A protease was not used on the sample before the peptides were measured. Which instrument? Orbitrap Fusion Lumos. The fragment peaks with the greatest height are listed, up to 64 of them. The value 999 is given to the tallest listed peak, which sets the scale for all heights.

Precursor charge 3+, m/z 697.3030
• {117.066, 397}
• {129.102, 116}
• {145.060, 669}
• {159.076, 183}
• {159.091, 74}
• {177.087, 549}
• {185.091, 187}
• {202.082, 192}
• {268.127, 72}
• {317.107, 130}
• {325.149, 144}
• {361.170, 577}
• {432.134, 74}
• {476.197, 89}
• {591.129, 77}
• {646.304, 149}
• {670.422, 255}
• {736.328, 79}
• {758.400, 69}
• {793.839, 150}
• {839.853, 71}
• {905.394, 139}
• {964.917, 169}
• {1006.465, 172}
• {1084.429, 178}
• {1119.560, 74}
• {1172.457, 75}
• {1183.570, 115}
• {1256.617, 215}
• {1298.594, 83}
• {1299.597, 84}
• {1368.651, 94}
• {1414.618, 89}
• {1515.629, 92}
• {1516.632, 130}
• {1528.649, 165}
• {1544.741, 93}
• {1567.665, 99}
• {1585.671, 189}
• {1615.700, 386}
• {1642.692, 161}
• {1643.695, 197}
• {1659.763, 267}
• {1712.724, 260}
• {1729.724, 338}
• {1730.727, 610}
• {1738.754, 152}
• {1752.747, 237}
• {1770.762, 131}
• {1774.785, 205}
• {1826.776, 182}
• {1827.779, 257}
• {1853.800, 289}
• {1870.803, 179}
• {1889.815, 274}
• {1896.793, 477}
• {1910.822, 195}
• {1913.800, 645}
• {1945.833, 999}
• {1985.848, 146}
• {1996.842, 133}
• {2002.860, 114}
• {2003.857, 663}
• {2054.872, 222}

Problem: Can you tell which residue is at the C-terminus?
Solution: G, glycine.

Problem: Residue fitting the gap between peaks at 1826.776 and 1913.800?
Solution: Delta = 87.024; match: serine (S) (residue mass 87.032).

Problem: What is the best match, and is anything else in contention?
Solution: SGGDDDWTHLSSKEVDPSTG
Estimated probability: 0.99

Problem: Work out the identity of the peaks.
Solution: a2 = 117.066, b2 = 145.060, y2-H2O = 159.076, imm W = 159.091, y2 = 177.087, internal-PS = 185.091, b3 = 202.082, b4 = 317.107, y4 = 361.170, b5 = 432.134, y5 = 476.197, y10 = 1006.465, b10 = 1084.429, y12 = 1256.617, b14 = 1515.629, b14 isotope = 1516.632, b16 = 1729.724, b16 isotope = 1730.727, b17 = 1826.776, b17 isotope = 1827.779, y17-H2O = 1870.803, b18-NH3 = 1896.793, b18 = 1913.800, y18 = 1945.833, b19-H2O = 1996.842, y19 = 2002.860

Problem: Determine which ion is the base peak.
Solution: Identity of m/z 1945.833: y18 - the last 18 residues (GDDDWTHLSSKEVDPSTG), charge 1+.